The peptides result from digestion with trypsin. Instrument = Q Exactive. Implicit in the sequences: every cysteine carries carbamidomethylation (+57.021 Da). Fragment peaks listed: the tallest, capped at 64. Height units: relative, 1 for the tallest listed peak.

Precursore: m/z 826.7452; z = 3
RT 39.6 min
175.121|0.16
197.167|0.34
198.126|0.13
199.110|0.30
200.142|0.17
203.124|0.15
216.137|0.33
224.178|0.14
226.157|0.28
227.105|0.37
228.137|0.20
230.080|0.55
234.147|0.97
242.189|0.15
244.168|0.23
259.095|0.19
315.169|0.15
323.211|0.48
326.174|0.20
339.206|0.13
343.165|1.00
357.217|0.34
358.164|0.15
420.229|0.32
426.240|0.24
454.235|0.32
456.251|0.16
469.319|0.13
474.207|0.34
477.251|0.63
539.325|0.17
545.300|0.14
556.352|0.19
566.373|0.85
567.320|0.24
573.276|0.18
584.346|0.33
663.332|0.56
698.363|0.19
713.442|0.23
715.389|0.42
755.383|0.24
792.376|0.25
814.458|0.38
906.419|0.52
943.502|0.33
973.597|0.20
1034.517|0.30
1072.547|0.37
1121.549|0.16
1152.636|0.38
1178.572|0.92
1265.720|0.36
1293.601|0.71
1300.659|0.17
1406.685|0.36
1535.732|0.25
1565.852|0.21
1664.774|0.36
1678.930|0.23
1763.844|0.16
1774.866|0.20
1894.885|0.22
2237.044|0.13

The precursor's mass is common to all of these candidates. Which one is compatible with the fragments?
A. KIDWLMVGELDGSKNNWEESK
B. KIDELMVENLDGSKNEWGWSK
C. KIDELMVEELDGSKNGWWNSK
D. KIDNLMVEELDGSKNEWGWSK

Pick D, KIDNLMVEELDGSKNEWGWSK.

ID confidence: 90%
Fragment assignments: {"200.142": "internal-NL-CO", "216.137": "y_2-H2O", "224.178": "b_2-H2O", "228.137": "internal-NL", "230.080": "internal-DN", "234.147": "y_2", "242.189": "b_2", "259.095": "internal-EE", "339.206": "b_3-H2O", "343.165": "internal-IDN", "357.217": "b_3", "358.164": "internal-VEE", "420.229": "y_3", "454.235": "b_4-NH3", "456.251": "internal-IDNL", "474.207": "internal-DNLM", "477.251": "y_4", "556.352": "a_5", "567.320": "b_5-NH3", "584.346": "b_5", "663.332": "y_5", "698.363": "b_6-NH3", "715.389": "b_6", "792.376": "y_6", "814.458": "b_7", "906.419": "y_7", "943.502": "b_8", "1034.517": "y_8", "1072.547": "b_9", "1121.549": "y_9", "1178.572": "y_10", "1293.601": "y_11", "1300.659": "b_11", "1406.685": "y_12", "1535.732": "y_13", "1664.774": "y_14", "1763.844": "y_15", "1894.885": "y_16", "2237.044": "y_19"}